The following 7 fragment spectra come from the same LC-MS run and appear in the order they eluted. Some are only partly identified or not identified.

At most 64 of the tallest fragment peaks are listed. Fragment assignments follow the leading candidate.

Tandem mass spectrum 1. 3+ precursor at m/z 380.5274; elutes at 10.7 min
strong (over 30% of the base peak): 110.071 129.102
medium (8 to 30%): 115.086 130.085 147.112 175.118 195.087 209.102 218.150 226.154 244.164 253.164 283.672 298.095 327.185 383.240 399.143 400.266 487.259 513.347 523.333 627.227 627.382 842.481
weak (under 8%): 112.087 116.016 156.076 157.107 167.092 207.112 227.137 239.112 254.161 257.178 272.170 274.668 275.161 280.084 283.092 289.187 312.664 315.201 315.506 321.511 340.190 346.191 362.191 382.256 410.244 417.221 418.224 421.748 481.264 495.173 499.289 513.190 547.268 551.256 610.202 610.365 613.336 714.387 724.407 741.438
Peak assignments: H immonium at 110.071 | R-NH3 immonium at 112.087 | y1-H2O at 129.102 | y1-NH3 at 130.085 | y1 at 147.112 | internal GH-CO at 167.092 | internal GH at 195.087 | y2-H2O at 226.154 | y2-NH3 at 227.137 | internal HT at 239.112 | y2 at 244.164 | internal RP at 254.161 | y4 2+ at 257.178 | b3-H2O at 280.084 | b3 at 298.095 | y8 3+ at 327.185 | y9 3+ at 346.191 | y3-H2O at 382.256 | y3-NH3 at 383.240 | b4 at 399.143 | y3 at 400.266 | y7 2+ at 421.748 | y8-H2O 2+ at 481.264 | b5-H2O at 495.173 | b5 at 513.190 | y4 at 513.347 | b6-NH3 at 610.202 | y5-NH3 at 610.365 | b6 at 627.227 | y5 at 627.382 | y6-NH3 at 724.407 | y6 at 741.438 | y7 at 842.481
Peptide matches:
1) CGHTNNLRPK [0.90]
Precursor neutral mass: 1138.560 Da

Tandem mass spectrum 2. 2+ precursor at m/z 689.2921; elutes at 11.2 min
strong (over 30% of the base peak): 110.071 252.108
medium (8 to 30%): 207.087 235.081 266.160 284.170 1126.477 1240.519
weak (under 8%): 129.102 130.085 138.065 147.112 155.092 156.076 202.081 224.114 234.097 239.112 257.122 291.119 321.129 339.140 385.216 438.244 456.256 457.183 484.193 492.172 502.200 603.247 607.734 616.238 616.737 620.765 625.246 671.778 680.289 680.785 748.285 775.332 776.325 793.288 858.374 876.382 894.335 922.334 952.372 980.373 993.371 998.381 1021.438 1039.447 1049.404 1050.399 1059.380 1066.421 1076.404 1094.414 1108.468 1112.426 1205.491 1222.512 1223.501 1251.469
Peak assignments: -
Peptide matches: unassigned
Precursor neutral mass: 1376.570 Da

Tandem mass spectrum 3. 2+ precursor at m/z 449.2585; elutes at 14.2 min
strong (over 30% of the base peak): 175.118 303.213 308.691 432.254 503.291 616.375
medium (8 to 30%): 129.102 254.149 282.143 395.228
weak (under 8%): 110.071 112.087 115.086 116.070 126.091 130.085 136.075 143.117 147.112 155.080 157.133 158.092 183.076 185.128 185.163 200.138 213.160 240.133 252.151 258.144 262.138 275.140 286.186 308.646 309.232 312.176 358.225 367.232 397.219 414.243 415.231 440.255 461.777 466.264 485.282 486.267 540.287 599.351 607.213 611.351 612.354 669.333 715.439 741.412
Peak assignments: R-NH3 immonium at 112.087 | a2 at 155.080 | internal LA-CO at 157.133 | y1-NH3 at 158.092 | y1 at 175.118 | b2 at 183.076 | internal LA at 185.128 | internal VL-CO at 185.163 | internal VL at 213.160 | internal EK-H2O at 240.133 | y4 2+ at 252.151 | a3 at 254.149 | internal EK at 258.144 | b3 at 282.143 | y2-NH3 at 286.186 | y2 at 303.213 | y5 2+ at 308.691 | y6 2+ at 358.225 | a4 at 367.232 | b4 at 395.228 | y3-H2O at 414.243 | y3-NH3 at 415.231 | y3 at 432.254 | prec-H2O 2+ at 440.255 | b5 at 466.264 | y4-H2O at 485.282 | y4-NH3 at 486.267 | y4 at 503.291 | y5-NH3 at 599.351 | y5 at 616.375 | y6 at 715.439
Peptide matches:
1) [-18.0106]-EAVLAEKR [0.75]
Precursor neutral mass: 896.502 Da

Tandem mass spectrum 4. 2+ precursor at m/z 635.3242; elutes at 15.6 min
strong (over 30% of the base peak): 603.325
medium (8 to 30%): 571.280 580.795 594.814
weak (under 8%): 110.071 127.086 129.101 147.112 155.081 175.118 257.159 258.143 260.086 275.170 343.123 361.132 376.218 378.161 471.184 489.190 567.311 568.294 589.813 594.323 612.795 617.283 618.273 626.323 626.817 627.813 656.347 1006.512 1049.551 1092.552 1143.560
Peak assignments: -
Peptide matches: none found
Precursor neutral mass: 1268.634 Da

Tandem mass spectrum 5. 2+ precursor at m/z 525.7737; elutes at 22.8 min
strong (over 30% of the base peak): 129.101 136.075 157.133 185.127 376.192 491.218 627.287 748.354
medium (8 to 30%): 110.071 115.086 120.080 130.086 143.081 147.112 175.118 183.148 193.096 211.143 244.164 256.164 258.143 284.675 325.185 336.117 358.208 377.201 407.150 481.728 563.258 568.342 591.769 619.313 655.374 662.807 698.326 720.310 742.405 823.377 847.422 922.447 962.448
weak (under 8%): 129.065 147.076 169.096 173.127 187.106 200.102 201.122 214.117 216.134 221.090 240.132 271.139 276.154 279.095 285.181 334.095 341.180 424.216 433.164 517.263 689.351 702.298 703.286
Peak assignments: y1-H2O at 129.101 | y1-NH3 at 130.086 | y1 at 147.112 | b2-NH3 at 211.143 | y2-H2O at 258.143 | y2 at 276.154 | b3-H2O at 325.185 | y3 at 377.201 | prec-NH3 2+ at 517.263 | y6 at 823.377 | y7 at 922.447
Peptide matches:
1) KVDW[+31.9898]LTEK [0.40]
Precursor neutral mass: 1049.533 Da

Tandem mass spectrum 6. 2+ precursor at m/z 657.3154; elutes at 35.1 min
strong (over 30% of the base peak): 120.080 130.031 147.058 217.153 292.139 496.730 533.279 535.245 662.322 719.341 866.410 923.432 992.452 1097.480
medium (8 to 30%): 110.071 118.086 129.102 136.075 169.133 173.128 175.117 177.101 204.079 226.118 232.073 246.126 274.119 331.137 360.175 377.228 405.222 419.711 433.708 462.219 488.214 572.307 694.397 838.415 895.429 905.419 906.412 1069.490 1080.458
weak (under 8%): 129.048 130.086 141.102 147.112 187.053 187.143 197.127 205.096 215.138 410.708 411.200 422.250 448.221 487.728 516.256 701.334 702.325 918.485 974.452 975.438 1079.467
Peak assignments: H immonium at 110.071 | y1 at 118.086 | F immonium at 120.080 | internal GF-CO at 177.101 | internal GC[+71.0371]-CO at 204.079 | internal GF at 205.096 | y2 at 217.153 | internal GC[+71.0371] at 232.073 | internal C[+71.0371]V-CO at 246.126 | internal C[+71.0371]V at 274.119 | b3 at 292.139 | b7 2+ at 360.175 | a4 at 377.228 | b4 at 405.222 | b8 2+ at 433.708 | y4 at 448.221 | b9 2+ at 462.219 | b5-NH3 at 516.256 | b5 at 533.279 | b6 at 662.322 | b7-H2O at 701.334 | b7 at 719.341 | a8 at 838.415 | b8 at 866.410 | b9-H2O at 905.419 | b9-NH3 at 906.412 | b9 at 923.432 | b10-H2O at 1079.467 | b10-NH3 at 1080.458 | b10 at 1097.480
Peptide matches:
1) PGHLQEGFGC[+71.0371]VV [0.90]
Precursor neutral mass: 1312.616 Da

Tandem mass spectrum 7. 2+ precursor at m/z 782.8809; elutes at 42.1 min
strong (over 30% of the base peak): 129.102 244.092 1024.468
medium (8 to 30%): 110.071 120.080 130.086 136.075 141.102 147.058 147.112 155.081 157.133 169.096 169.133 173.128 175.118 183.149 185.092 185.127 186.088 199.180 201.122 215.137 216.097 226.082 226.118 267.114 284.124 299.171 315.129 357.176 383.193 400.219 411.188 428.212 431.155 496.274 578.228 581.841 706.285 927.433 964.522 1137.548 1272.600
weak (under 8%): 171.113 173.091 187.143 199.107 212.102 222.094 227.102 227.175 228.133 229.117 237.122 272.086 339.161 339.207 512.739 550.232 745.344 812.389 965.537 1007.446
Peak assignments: F immonium at 120.080 | y1-H2O at 129.102 | y1-NH3 at 130.086 | y1 at 147.112 | a2 at 157.133 | b2 at 185.127 | y2-NH3 at 201.122 | b3 at 299.171 | internal ANE at 315.129 | internal NEL at 357.176 | a4 at 400.219 | b4-NH3 at 411.188 | b4 at 428.212 | internal PDW[+31.9898] at 431.155 | y8 2+ at 512.739 | y6 at 812.389 | y8-NH3 at 1007.446 | y8 at 1024.468 | y9 at 1137.548
Peptide matches:
1) LANELPDW[+31.9898]FQTAK [0.85]
Modified residues: dioxidation on W8 | Elemental formula: C71H105N17O23 | Calculated mass: 1563.7569 Da | Precursor neutral mass: 1563.747 Da

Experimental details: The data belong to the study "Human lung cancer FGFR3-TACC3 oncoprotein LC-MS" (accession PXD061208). The sample under study is from Homo sapiens. The sample: strain: A549; material: cell lysate immunoprecipitate; extract: anti-FLAG immunoprecipitation. Peptides were generated by digestion with trypsin. Recorded with HCD fragmentation (instrument: Orbitrap Exploris 480).